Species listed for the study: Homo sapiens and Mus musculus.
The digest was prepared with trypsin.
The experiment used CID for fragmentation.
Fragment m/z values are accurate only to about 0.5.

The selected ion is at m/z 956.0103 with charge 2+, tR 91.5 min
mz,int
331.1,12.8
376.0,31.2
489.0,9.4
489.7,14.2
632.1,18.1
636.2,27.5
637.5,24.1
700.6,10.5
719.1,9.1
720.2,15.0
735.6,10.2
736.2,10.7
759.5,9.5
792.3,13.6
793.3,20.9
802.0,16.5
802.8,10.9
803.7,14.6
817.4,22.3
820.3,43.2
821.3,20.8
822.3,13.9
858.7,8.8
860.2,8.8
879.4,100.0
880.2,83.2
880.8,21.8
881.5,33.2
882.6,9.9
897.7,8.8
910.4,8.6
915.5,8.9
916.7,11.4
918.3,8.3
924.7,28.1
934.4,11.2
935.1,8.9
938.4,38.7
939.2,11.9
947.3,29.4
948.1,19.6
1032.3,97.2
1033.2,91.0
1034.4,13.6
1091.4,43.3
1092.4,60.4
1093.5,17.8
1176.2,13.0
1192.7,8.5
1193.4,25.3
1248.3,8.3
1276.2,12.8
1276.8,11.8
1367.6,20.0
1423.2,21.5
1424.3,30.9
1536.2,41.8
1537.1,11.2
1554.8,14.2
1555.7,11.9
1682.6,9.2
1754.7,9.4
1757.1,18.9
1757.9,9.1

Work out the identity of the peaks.
y1 = 376.0; y3 = 636.2; y4 = 735.6; y6 = 879.4; y8 = 1091.4; y9 = 1192.7; b4 = 632.1; b5 = 719.1; b6 = 820.3; b8 = 1032.3; a1 = 331.1; a6 = 792.3; y2 or y7-H2O²⁺ = 489.0; b6 13C = 821.3

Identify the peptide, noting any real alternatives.
(tmt)-EEGSSTPDGSVFIK(tmt)
Match confidence: very high

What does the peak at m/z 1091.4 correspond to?
The identity of the m/z 1091.4 peak is y8: the last 8 residues (PDGSVFIK), charge 1+.